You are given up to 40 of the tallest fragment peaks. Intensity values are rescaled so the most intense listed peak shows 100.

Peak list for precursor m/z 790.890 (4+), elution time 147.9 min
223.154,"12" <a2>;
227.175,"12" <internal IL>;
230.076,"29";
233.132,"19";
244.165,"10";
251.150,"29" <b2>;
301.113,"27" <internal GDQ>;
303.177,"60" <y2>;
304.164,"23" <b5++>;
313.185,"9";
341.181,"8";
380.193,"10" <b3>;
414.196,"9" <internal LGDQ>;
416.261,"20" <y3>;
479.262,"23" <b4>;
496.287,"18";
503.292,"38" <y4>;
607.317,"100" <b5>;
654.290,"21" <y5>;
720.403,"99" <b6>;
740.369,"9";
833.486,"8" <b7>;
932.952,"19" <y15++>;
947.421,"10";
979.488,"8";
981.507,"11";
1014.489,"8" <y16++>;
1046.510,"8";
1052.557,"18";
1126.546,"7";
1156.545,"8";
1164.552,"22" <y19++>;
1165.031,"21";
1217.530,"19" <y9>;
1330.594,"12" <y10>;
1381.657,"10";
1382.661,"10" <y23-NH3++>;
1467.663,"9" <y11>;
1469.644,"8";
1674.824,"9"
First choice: HIEVQILGDQYGNILHLYERDC(triox)SIQR
Confidence: 0.90
Modifications: trioxidation on C22
Monoisotopic mass: 3159.5407 Da
Matched intensity: 73%
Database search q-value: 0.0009
Order not fixed by the main ion series: H1-I2, G8-Q10, G12-L15, Y18-D21, Q25-R26

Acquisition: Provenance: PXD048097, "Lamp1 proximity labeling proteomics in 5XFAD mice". Origin (species): Mus musculus. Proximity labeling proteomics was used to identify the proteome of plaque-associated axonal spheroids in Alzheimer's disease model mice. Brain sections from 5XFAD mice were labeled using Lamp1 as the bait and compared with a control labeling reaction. Proteins were proteolysed with trypsin. Instrument: Q Exactive (fragmentation by HCD).